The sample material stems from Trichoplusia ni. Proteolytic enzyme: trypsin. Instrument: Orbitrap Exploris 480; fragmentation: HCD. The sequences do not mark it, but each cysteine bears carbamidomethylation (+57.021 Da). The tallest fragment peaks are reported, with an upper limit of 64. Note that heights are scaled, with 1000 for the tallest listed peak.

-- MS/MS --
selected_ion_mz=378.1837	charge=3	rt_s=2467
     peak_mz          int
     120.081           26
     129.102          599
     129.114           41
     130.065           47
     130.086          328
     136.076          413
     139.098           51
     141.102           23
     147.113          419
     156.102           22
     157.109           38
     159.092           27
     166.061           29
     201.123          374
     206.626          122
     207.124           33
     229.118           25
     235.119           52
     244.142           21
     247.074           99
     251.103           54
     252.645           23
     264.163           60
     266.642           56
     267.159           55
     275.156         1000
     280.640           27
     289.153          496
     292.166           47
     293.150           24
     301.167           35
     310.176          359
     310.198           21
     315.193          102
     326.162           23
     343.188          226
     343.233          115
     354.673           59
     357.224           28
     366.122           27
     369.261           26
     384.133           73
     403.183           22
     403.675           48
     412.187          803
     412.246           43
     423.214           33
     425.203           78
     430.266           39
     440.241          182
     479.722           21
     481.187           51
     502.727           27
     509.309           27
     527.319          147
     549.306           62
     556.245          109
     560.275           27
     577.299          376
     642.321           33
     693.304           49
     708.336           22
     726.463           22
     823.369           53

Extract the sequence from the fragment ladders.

Precursor: m/z 378.1837; charge: 3+; neutral mass: 1131.529 Da.

y ladder as read from the C-terminus, with water plus a proton (19.018) as the base:
y1 147.113: +128.095 = K
y2 310.176: +163.063 = Y
y3 425.203: +115.027 = D
y4 556.245: +131.042 = M
y5 693.304: +137.059 = H
Going from the last y ion to the whole peptide (MH+): 439.23 = unidentified residues

The b-ion series, read from the N-terminus, with a start of 1.007 (one proton):
b2 343.188: +342.181 = possibly R + W (order not shown)
b3 440.241: +97.053 = P
b4 577.299: +137.058 = H
b5 708.336: +131.037 = M
b6 823.369: +115.033 = D
Between the last b ion and the whole peptide (MH+ - H2O): 291.16 = possibly K + Y (order not shown)

Partial sequence: <gap 342.181>PHMDYK.

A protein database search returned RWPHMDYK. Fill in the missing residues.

RW accounts for the 342.181 gap (calc. 342.180).
Whole peptide: calculated 1131.528 Da, measured 1131.529.

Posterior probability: 0.99
Matched peaks: y1-H2O at 129.102 | a1 at 129.114 | y1-NH3 at 130.086 | Imm-Y at 136.076 | y1 at 147.113 | Imm-W at 159.092 | int PH-CO at 207.124 | int PH at 235.119 | int MD at 247.074 | b4-NH3^2 at 280.640 | b4^2 at 289.153 | y2-H2O at 292.166 | y2-NH3 at 293.150 | y2 at 310.176 | a2 at 315.193 | b2-NH3 at 326.162 | b2 at 343.188 | b5^2 at 354.673 | int HMD at 384.133 | b6-H2O^2 at 403.183 | b6-NH3^2 at 403.675 | b6^2 at 412.187 | a3 at 412.246 | b3-NH3 at 423.214 | y3 at 425.203 | b3 at 440.241 | int PHMD at 481.187 | a4 at 549.306 | y4 at 556.245 | b4-NH3 at 560.275 | b4 at 577.299 | y5 at 693.304 | b5 at 708.336 | b6 at 823.369